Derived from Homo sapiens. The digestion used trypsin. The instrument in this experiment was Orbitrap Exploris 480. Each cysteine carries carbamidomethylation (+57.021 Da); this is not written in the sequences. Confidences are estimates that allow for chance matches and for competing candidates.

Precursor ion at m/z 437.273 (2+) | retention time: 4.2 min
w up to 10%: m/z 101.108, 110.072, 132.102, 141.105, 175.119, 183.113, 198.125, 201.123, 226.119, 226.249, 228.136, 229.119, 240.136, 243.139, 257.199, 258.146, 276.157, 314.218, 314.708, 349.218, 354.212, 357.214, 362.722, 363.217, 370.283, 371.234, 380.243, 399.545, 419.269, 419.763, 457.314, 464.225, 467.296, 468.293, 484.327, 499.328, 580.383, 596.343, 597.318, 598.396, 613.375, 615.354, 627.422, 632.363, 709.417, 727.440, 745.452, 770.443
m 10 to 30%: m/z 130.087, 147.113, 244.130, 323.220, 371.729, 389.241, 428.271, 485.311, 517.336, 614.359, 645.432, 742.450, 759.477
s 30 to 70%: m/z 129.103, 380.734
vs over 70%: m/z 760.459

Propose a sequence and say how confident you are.
IN[Deamidated]KKIEK
ID confidence: 98%

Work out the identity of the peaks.
101.11 (K immonium) | 129.10 (y1-H2O) | 130.09 (y1-NH3) | 147.11 (y1) | 201.12 (a2) | 229.12 (b2) | 244.13 (N[Deamidated]K internal) | 257.20 (KK internal) | 258.15 (y2-H2O) | 276.16 (y2) | 314.22 (y5-H2O^2) | 314.71 (y5-NH3^2) | 323.22 (y5^2) | 357.21 (b3) | 370.28 (KKI internal) | 371.23 (y3-H2O) | 371.73 (y6-H2O^2) | 380.73 (y6^2) | 389.24 (y3) | 428.27 (precursor-H2O^2) | 457.31 (a4) | 467.30 (b4-H2O) | 485.31 (b4) | 499.33 (y4-H2O) | 517.34 (y4) | 580.38 (b5-H2O) | 598.40 (b5) | 627.42 (y5-H2O) | 645.43 (y5) | 727.44 (b6) | 742.45 (y6-H2O) | 760.46 (y6)